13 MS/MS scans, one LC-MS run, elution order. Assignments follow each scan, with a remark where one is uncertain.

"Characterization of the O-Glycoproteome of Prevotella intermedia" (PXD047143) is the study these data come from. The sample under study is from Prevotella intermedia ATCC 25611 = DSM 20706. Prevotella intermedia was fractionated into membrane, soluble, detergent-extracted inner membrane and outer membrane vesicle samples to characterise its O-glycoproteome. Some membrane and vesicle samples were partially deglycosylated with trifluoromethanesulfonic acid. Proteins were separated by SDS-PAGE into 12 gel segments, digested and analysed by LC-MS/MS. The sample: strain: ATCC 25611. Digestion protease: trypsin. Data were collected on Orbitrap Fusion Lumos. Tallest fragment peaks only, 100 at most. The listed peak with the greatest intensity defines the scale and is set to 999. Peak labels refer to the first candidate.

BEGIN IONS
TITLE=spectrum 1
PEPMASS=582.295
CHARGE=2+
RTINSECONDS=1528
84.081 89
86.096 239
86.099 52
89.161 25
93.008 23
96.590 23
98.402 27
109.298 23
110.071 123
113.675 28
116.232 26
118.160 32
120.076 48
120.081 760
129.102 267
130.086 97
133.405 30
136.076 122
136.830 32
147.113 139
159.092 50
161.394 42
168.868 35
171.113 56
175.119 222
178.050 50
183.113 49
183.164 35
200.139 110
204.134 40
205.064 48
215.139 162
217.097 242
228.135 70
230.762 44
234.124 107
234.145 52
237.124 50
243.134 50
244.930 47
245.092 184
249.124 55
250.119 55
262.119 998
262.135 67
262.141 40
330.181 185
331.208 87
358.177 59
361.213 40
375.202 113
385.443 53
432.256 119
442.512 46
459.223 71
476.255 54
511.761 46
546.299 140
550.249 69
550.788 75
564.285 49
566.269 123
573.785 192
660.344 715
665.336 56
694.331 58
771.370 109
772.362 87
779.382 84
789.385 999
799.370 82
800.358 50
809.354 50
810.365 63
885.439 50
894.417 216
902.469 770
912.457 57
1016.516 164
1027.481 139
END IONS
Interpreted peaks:
y1: 175.12
y2: 331.21
y3: 432.26
y4: 546.30
y5: 660.34
y6: 789.39
y7: 902.47
y8: 1016.52
b2: 262.12
b3: 375.20
y6-H2O: 771.37
y6-NH3: 772.36
y7-NH3: 885.44
b2-NH3: 245.09
b3-NH3: 358.18
a2: 234.12
precursor-NH3^2+: 573.79
internal NI-CO: 200.14
internal IE-CO: 215.14
internal NI: 228.14
internal IE: 243.13
L/I immonium: 86.10
F immonium: 120.08
Best hit: FNIENNTK(+27.99)R
Estimated probability: 90%
Could also be: -
Explained intensity: 62%; Cleavages seen: 8 of 8; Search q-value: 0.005; Measured neutral mass: 1162.575 Da; Stretches of unproven order: none

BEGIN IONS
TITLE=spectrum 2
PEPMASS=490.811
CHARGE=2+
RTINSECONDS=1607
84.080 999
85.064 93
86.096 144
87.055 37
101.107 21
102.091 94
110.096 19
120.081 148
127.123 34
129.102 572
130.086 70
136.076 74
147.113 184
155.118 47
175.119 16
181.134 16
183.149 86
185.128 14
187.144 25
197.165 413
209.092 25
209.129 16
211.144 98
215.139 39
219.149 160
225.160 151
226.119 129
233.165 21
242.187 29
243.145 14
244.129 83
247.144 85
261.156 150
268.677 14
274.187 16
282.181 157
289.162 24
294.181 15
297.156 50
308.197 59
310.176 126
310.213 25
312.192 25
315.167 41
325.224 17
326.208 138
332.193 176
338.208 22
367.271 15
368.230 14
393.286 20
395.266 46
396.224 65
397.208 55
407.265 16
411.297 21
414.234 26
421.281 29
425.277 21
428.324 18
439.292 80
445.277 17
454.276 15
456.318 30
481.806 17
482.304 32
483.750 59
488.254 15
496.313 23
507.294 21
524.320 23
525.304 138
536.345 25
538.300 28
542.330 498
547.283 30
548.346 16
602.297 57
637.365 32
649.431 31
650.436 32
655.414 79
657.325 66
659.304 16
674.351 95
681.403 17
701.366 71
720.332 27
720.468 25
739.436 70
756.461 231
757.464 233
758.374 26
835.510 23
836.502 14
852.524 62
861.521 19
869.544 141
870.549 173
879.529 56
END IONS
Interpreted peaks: no assignments
Best hit: no reliable match
Measured neutral mass: 979.607 Da

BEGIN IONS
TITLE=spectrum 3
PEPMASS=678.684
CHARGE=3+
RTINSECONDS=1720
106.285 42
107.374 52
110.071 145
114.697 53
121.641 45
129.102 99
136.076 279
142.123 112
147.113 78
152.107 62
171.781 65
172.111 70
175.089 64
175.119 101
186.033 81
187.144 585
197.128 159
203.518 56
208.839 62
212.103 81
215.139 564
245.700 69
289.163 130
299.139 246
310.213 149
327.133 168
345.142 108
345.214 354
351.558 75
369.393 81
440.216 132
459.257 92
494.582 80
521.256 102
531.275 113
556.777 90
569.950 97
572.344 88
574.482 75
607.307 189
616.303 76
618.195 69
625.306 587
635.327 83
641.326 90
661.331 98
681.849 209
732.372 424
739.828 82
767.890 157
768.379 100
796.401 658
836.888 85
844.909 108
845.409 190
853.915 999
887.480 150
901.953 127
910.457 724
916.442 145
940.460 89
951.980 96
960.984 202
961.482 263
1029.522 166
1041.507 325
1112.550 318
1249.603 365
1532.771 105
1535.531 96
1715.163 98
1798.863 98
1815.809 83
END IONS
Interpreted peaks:
y1: 175.12
y2: 289.16
y8: 940.46
y9: 1041.51
y9^2+: 521.26
y10: 1112.55
y10^2+: 556.78
y11: 1249.60
y11^2+: 625.31
y12^2+: 681.85
y13^2+: 732.37
y14^2+: 767.89
y15^2+: 796.40
y16^2+: 853.92
y17^2+: 910.46
y17^3+: 607.31
y18^2+: 960.98
b2: 215.14
y11-H2O^2+: 616.30
y16-H2O^2+: 844.91
y16-NH3^2+: 845.41
y18-H2O^2+: 951.98
b2-H2O: 197.13
b3-H2O: 310.21
a2: 187.14
internal DGAT: 345.14
H immonium: 110.07
y18^2+ 13C: 961.48
Best hit: LTLDGATIHATSAH(+57.02)GLENR
Estimated probability: 70%
Could also be: -
Measured neutral mass: 2033.030 Da

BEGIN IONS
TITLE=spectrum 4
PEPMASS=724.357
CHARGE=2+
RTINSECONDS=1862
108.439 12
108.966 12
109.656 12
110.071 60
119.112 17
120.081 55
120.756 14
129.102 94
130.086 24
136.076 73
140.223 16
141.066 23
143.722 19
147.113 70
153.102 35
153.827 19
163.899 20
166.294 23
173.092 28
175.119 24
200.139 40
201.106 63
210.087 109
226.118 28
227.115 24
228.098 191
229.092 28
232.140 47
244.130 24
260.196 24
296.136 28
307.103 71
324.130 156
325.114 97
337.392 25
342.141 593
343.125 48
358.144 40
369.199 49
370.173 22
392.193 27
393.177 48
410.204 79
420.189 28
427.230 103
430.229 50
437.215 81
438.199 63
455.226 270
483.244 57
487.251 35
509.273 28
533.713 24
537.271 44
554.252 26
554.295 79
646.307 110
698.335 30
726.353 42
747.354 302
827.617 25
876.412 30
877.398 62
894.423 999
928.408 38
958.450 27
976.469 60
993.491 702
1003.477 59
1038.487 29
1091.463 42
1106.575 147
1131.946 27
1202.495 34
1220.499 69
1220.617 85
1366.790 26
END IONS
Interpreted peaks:
y1: 175.12
y2: 232.14
y3: 369.20
y4: 483.24
y5: 646.31
y6: 747.35
y7: 894.42
y8: 993.49
y9: 1106.58
y10: 1220.62
b2: 228.10
b3: 342.14
b4: 455.23
b5: 554.30
y7-H2O: 876.41
y7-NH3: 877.40
y8-NH3: 976.47
b2-H2O: 210.09
b3-H2O: 324.13
b3-NH3: 325.11
b4-H2O: 437.22
b4-NH3: 438.20
b5-NH3: 537.27
a4: 427.23
internal NN: 229.09
H immonium: 110.07
F immonium: 120.08
Y immonium: 136.08
Best hit: (+42.01)-ANNLVFTYNHGR
Estimated probability: 60%
Could also be: -
Measured neutral mass: 1446.699 Da

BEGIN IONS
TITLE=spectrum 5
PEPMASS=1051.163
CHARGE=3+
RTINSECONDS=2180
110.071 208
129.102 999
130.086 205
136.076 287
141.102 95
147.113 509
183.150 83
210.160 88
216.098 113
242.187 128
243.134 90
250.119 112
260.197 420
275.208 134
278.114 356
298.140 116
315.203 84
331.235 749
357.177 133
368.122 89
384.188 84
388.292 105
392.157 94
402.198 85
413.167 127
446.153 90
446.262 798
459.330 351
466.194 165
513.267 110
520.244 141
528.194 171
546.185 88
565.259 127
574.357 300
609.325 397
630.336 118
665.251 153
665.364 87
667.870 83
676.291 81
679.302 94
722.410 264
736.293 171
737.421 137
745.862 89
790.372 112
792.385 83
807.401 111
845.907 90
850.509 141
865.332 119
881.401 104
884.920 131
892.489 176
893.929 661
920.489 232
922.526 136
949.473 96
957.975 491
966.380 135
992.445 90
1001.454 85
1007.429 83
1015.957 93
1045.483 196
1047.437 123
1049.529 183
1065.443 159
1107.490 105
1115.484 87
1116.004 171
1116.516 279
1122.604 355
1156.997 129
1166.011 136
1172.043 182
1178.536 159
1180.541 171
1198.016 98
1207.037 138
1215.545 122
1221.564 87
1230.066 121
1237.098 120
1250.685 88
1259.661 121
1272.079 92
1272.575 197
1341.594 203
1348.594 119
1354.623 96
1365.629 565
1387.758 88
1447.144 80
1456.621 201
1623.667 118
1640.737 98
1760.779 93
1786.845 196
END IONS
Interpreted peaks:
y1: 147.11
y2: 275.21
y3: 388.29
y4: 459.33
y5: 574.36
y6: 737.42
y7: 850.51
y11: 1250.69
y12: 1387.76
y17^2+: 957.98
y21^2+: 1180.54
y22^2+: 1237.10
b4: 402.20
b5: 565.26
b6: 679.30
b7: 792.39
y1-H2O: 129.10
y1-NH3: 130.09
y17-NH3^2+: 949.47
y21-NH3^2+: 1172.04
b4-H2O: 384.19
precursor-NH3^3+: 1045.48
internal PAE: 298.14
internal NIE: 357.18
internal DDH: 368.12
internal NYN: 392.16
internal DPAE: 413.17
internal ESND: 446.15
internal STNY: 466.19
internal YNIE: 520.24
internal PAEDD: 528.19
internal PAEDDH: 665.25
H immonium: 110.07
Y immonium: 136.08
Best hit: VSTNYNIESNDPAEDDHAETVLYN(+0.98)ALKK
Estimated probability: 99%
Could also be: -
Explained intensity: 36%; Cleavages seen: 14 of 27; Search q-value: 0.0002; Measured neutral mass: 3150.467 Da; Stretches of unproven order: V1-N4, E8-D11, P12-D16, A18-V21

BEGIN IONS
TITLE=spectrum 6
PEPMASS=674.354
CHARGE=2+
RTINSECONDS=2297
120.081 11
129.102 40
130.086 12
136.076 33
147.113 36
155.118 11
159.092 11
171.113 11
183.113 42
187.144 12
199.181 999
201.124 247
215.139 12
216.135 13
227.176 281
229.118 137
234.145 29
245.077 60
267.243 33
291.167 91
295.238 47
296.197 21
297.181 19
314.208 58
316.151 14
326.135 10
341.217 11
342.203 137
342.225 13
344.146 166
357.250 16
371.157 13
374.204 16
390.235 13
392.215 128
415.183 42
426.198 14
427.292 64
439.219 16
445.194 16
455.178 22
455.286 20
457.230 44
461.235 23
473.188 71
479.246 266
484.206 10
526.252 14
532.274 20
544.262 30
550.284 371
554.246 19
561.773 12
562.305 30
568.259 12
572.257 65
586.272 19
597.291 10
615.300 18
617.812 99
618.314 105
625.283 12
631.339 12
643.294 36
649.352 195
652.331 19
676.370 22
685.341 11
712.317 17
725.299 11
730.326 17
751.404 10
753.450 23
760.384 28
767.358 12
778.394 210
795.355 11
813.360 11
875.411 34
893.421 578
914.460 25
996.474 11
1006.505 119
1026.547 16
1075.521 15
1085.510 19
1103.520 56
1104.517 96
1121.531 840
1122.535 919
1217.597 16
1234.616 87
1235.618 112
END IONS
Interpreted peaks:
y1: 147.11
y2: 234.15
y3: 291.17
y4: 392.22
y5: 479.25
y6: 550.28
y7: 649.35
y8: 778.39
y9: 893.42
y10: 1006.51
y11: 1121.53
y12: 1234.62
y12^2+: 617.81
b2: 227.18
b3: 342.20
b4: 455.29
y1-H2O: 129.10
y1-NH3: 130.09
y2-H2O: 216.14
y4-H2O: 374.20
y5-H2O: 461.24
y6-H2O: 532.27
y7-H2O: 631.34
y8-H2O: 760.38
y9-H2O: 875.41
y11-H2O: 1103.52
y12-NH3: 1217.60
a2: 199.18
a3: 314.21
a4: 427.29
internal VA: 171.11
internal LN(+0.98)-CO: 201.12
internal LN(+0.98): 229.12
internal DE: 245.08
internal N(+0.98)LD: 344.15
internal DEVA: 415.18
internal LN(+0.98)LD: 457.23
internal N(+0.98)LDE: 473.19
y12^2+ 13C: 618.31
y11 13C: 1122.54
y12 13C: 1235.62
Best hit: ILN(+0.98)LDEVASTGSK
Estimated probability: 99%
Could also be: -
Explained intensity: 87%; Cleavages seen: 12 of 12; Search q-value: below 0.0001; Measured neutral mass: 1346.693 Da; Stretches of unproven order: none

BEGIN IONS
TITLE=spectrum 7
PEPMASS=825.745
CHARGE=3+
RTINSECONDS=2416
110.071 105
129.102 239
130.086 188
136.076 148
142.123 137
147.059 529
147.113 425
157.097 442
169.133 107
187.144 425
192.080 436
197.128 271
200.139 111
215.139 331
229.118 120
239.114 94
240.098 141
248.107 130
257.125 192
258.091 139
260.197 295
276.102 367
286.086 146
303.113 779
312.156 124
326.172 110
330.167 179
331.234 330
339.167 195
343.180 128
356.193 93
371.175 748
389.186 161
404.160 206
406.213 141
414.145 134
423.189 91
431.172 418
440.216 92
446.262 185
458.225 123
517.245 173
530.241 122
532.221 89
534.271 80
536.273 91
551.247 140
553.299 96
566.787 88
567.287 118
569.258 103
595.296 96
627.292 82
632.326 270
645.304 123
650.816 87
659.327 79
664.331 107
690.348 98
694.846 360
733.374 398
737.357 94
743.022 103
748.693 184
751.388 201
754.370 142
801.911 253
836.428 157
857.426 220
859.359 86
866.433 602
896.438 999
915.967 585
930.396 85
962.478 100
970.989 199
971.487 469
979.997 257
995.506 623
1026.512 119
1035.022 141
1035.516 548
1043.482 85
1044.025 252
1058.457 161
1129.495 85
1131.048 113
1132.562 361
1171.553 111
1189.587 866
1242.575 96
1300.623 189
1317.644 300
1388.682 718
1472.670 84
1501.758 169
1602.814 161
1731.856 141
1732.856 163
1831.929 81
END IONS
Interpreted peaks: no assignments
Best hit: no reliable match
Measured neutral mass: 2474.213 Da

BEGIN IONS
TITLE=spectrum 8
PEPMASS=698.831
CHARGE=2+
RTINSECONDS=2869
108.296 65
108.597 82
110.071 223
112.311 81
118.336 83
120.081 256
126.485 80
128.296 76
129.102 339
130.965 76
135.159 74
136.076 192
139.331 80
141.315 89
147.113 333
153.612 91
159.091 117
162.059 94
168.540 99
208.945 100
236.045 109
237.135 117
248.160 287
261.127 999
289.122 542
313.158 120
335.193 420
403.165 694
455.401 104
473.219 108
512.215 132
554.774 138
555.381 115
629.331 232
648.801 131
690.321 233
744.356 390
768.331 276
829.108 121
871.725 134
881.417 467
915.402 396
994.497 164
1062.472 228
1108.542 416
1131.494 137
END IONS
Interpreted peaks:
y1: 147.11
y2: 248.16
y3: 335.19
y5: 629.33
y6: 744.36
y7: 881.42
y8: 994.50
y9: 1108.54
y9^2+: 554.77
b2: 289.12
b3: 403.17
b6: 768.33
b7: 915.40
b8: 1062.47
y1-H2O: 129.10
b9-H2O: 1131.49
a1: 162.06
a2: 261.13
precursor-NH3^2+: 690.32
H immonium: 110.07
F immonium: 120.08
Best hit: (+42.01)-M(+15.99)VNLHDFFSTK
Estimated probability: 70%
Could also be: -
Measured neutral mass: 1395.647 Da

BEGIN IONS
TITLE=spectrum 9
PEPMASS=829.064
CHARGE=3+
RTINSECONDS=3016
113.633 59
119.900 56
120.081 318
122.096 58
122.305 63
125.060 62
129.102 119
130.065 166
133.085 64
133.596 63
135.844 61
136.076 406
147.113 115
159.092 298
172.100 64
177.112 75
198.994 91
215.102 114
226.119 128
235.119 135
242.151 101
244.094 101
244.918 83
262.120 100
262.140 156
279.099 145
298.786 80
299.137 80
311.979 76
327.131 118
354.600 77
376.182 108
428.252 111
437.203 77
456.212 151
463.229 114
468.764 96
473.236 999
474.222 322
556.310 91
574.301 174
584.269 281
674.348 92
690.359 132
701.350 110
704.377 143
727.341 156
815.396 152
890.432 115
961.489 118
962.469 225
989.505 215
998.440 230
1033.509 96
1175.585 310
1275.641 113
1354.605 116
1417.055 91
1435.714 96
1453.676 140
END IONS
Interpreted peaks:
y1: 147.11
y2: 262.14
y3: 376.18
y4: 473.24
b2: 215.10
b7: 690.36
b10: 989.51
b11: 1175.59
b13: 1453.68
b13^2+: 727.34
y1-H2O: 129.10
y4-NH3: 456.21
y5-NH3: 584.27
internal QP: 226.12
internal PH: 235.12
internal GAL: 242.15
internal N(+0.98)GA: 244.09
internal FN: 262.12
internal YD: 279.10
internal PND: 327.13
internal PHID: 463.23
F immonium: 120.08
Y immonium: 136.08
W immonium: 159.09
Best hit: VN(+0.98)GALPHIDAWYDAFNVQPNDK
Estimated probability: 90%
Could also be: -
Explained intensity: 56%; Cleavages seen: 9 of 21; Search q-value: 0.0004; Measured neutral mass: 2484.170 Da; Stretches of unproven order: V1-N2, G3-H7, I8-A10, Y12-D13, A14-Q18

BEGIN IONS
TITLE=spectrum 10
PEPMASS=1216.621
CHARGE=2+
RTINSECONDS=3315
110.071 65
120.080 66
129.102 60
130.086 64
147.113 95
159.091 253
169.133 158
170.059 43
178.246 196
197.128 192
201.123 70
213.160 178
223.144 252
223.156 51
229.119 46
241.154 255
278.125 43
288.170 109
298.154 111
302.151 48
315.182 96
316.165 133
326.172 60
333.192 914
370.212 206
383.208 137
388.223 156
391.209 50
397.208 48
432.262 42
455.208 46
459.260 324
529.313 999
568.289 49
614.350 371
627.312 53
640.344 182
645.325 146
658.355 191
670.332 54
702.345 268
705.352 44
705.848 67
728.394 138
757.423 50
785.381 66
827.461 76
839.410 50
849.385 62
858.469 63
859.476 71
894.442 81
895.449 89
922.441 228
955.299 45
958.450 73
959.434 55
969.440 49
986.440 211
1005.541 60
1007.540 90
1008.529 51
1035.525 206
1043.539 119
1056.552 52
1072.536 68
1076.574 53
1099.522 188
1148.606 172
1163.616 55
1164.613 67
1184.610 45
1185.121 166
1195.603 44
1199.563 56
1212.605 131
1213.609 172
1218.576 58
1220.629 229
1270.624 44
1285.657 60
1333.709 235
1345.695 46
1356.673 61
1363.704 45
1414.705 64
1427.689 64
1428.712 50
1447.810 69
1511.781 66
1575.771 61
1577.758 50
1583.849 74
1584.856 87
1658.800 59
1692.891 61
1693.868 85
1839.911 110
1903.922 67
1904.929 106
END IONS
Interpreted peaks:
y1: 147.11
y2: 333.19
y3: 432.26
y4: 529.31
y5: 658.36
y6: 757.42
y7: 858.47
y8: 1005.54
y9: 1076.57
y10: 1163.62
y11: 1220.63
y12: 1333.71
y14: 1583.85
b2: 241.15
b3: 388.22
b4: 459.26
b6: 645.33
b7: 702.35
b8: 849.39
b9: 986.44
b10: 1099.52
b11: 1212.61
b13: 1356.67
b14: 1427.69
b18: 1903.92
y1-H2O: 129.10
y1-NH3: 130.09
y2-H2O: 315.18
y2-NH3: 316.17
y5-H2O: 640.34
b2-H2O: 223.14
b3-H2O: 370.21
b6-H2O: 627.31
b8-CH4SO: 785.38
b9-CH4SO: 922.44
b10-CH4SO: 1035.53
b11-CH4SO: 1148.61
b14-CH4SO: 1363.70
b14-H2O^2+: 705.35
a2: 213.16
a9: 958.45
a11: 1184.61
internal PV-CO: 169.13
internal PV: 197.13
internal TV: 201.12
internal VE: 229.12
internal VEP: 326.17
internal PVW: 383.21
internal GM(+15.99)HI: 455.21
H immonium: 110.07
F immonium: 120.08
W immonium: 159.09
b14-H2O^2+ 13C: 705.85
y10 13C: 1164.61
b11 13C: 1213.61
y14 13C: 1584.86
b18 13C: 1904.93
Best hit: (+26.02)-ITFAADGM(+15.99)HIIGSAFTVEPVWK
Estimated probability: 90%
Could also be: -
Explained intensity: 72%; Cleavages seen: 19 of 21; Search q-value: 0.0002; Measured neutral mass: 2431.227 Da; Stretches of unproven order: I1-T2, A5-D6

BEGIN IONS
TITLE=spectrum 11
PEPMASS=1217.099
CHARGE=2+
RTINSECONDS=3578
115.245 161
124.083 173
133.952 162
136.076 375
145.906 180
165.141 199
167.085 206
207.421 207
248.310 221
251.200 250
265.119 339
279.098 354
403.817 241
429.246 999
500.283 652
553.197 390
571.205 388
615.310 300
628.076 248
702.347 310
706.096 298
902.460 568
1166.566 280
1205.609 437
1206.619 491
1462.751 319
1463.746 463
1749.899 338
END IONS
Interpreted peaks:
y5: 429.25
y6: 500.28
y7: 615.31
y8: 702.35
y10: 902.46
y12: 1205.61
y15: 1462.75
y18: 1749.90
b4: 571.21
b4-H2O: 553.20
a2: 265.12
internal YD: 279.10
Y immonium: 136.08
y12 13C: 1206.62
y15 13C: 1463.75
Best hit: EYYDISSISGIFK(+27.99)SLSDAPGGAK
Estimated probability: 35%
Could also be: -
Measured neutral mass: 2432.183 Da

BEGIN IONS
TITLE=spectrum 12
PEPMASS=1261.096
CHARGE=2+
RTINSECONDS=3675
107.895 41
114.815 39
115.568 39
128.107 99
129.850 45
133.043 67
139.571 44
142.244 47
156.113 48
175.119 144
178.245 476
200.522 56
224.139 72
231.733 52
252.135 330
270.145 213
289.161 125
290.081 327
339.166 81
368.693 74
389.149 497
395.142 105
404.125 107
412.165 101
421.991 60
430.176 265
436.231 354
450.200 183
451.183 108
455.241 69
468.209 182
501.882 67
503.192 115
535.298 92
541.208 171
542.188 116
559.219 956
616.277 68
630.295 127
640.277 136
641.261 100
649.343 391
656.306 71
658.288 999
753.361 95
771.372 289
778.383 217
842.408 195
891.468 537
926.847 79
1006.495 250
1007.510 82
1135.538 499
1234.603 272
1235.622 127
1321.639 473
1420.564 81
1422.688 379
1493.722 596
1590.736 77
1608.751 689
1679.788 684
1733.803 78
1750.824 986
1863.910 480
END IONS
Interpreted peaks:
y1: 175.12
y2: 289.16
y3: 436.23
y4: 535.30
y5: 649.34
y6: 778.38
y7: 891.47
y8: 1006.50
y9: 1135.54
y10: 1234.60
y11: 1321.64
y12: 1422.69
y13: 1493.72
y14: 1608.75
y15: 1679.79
y16: 1750.82
y17: 1863.91
b2: 270.15
b3: 430.18
b4: 559.22
b5: 658.29
b6: 771.37
b7: 842.41
y14-H2O: 1590.74
y16-NH3: 1733.80
b2-H2O: 252.14
b3-H2O: 412.17
b4-H2O: 541.21
b4-NH3: 542.19
b5-H2O: 640.28
b5-NH3: 641.26
b6-H2O: 753.36
a1: 128.11
a5: 630.30
internal C(+57.02)E: 290.08
internal C(+57.02)EV: 389.15
internal NC(+57.02)E: 404.13
internal NC(+57.02)EV: 503.19
C(cam) immonium: 133.04
Best hit: (+42.01)-LNC(+57.02)EVIAADATSVEDLENVFNR
Estimated probability: 40%
Could also be: -
Measured neutral mass: 2520.177 Da

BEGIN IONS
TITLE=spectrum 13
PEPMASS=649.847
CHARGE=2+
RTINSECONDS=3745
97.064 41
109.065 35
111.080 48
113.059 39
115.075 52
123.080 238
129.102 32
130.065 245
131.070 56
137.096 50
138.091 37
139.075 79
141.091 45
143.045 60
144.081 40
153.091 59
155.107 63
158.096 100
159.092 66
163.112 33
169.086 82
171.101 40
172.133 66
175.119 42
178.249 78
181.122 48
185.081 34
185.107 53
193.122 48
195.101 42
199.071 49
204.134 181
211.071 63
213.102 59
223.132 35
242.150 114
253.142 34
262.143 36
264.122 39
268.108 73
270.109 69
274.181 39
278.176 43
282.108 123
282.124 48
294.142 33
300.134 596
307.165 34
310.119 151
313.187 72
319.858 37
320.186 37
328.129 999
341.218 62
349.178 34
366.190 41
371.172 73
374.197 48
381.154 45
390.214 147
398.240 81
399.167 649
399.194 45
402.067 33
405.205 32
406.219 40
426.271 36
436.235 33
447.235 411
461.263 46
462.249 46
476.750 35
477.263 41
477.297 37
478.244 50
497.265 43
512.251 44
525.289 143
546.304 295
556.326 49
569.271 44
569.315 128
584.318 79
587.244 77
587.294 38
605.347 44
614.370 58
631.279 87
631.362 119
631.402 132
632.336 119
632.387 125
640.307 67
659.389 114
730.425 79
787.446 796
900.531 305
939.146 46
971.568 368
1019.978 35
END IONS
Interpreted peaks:
y2: 204.13
y3: 390.21
y4: 447.24
y5: 546.30
y6: 659.39
y7: 730.43
y8: 787.45
y9: 900.53
y10: 971.57
b2: 328.13
b3: 399.17
b4: 512.25
b5: 569.27
b6: 640.31
y1-H2O: 129.10
b2-H2O: 310.12
b3-H2O: 381.15
a2: 300.13
a3: 371.17
internal AIG: 242.15
internal AIGA: 313.19
internal GAIV: 341.22
W immonium: 159.09
Best hit: (+26.02)-DWAIGAIVGWGK
Estimated probability: 75%
Could also be: -
Measured neutral mass: 1297.679 Da